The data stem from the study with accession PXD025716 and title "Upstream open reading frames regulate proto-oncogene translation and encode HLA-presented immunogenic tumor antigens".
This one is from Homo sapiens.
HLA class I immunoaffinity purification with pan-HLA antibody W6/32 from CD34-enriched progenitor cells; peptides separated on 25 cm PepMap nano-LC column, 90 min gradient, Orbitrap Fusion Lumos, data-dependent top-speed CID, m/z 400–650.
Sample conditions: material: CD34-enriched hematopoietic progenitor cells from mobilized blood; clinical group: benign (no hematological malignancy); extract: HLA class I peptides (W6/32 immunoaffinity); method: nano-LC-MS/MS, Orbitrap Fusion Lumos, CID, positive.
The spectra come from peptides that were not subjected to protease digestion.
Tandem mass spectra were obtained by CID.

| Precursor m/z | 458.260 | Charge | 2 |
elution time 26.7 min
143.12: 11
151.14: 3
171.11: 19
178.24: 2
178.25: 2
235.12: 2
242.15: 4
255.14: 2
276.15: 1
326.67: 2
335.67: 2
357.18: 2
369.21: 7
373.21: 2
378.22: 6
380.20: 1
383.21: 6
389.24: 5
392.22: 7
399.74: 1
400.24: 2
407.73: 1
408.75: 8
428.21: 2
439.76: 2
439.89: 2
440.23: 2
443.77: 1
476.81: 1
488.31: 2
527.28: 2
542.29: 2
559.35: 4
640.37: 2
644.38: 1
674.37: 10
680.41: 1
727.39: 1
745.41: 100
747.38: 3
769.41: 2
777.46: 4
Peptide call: AVADAVIEK
ID confidence: 0.99
Modified residues: none
Formula: C40H70N10O14
Calculated monoisotopic mass: 914.5073 Da
Cleavages seen: 7 of 8
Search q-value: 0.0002
From protein: Tryptophan--tRNA ligase, mitochondrial (WARS2, Q9UGM6)
Fragment matches: y(7) = 745.41, b(2) = 171.11, a(2) = 143.12, y(6) = 674.37, y(3) = 389.24, b(3) = 242.15, y(5) = 559.35, y(4) = 488.31, b(4) = 357.18, b(6) = 527.28, b(8) = 769.41, b(5) = 428.21, b(7) = 640.37, y(7)^2+ = 373.21, y(2) = 276.15